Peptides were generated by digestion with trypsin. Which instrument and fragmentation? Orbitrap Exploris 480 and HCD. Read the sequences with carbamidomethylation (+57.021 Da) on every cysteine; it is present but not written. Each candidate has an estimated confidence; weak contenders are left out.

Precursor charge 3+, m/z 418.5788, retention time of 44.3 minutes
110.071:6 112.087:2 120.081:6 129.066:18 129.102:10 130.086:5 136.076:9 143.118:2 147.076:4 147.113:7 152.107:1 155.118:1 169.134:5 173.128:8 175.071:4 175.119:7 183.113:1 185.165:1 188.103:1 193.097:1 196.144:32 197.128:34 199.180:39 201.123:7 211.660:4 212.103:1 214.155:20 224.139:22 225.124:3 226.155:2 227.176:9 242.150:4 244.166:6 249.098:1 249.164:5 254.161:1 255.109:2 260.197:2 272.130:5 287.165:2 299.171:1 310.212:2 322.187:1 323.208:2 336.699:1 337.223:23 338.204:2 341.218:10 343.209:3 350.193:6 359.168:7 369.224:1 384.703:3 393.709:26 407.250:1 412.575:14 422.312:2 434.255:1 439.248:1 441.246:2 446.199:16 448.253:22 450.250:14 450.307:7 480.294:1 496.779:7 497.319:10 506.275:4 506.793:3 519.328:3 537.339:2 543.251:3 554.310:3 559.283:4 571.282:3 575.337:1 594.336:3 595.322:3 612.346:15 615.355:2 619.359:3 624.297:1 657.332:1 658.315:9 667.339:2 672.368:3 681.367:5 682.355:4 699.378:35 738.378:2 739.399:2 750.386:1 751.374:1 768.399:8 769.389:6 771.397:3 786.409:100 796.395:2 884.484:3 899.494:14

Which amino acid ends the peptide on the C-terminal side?
K = lysine.

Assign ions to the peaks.
y1 +K 147.113, y2 +P 244.166, y3 +P 341.218, y4 +R 497.319, y4^2 249.164, y5 +D 612.346, y6 +S 699.378, y6^2 350.193, y7 +S 786.409, y7^2 393.709, y8 +I 899.494, y8^2 450.250, y9^2 +I 506.793, b2 +QI 242.150, b10^2 554.310, y1-H2O 129.102, y1-NH3 130.086, y2-H2O 226.155, y3-H2O 323.208, y4-NH3 480.294, y5-H2O 594.336, y5-NH3 595.322, y6-H2O 681.367, y6-NH3 682.355, y7-H2O 768.399, y7-NH3 769.389, y7-H2O^2 384.703, y8-H2O^2 441.246, b2-H2O 224.139, b2-NH3 225.124, b3-H2O 337.223, b3-NH3 338.204, b4-H2O 450.307, b5-H2O 537.339, b7-H2O 739.399, b8-H2O^2 448.253, b9-H2O^2 496.779, a2 214.155, prec-H2O^3 412.575, int. SS-CO 147.076, int. IS-CO 173.128, int. SS 175.071, int. IS-H2O 183.113, int. II-CO 199.180, int. IS 201.123, int. II 227.176, int. RP 254.161, int. SDR 359.168, int. SSDR 446.199, imm R-NH3 112.087

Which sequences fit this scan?
  QIIISSDRPPK [high]

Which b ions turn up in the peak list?
b2 and b10.

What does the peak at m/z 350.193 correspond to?
The ion y6^2 accounts for m/z 350.193: the last 6 residues (SDRPPK), charge 2+.

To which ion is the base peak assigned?
What appears at m/z 786.409 is y7, namely the last 7 residues (SSDRPPK), charge 1+.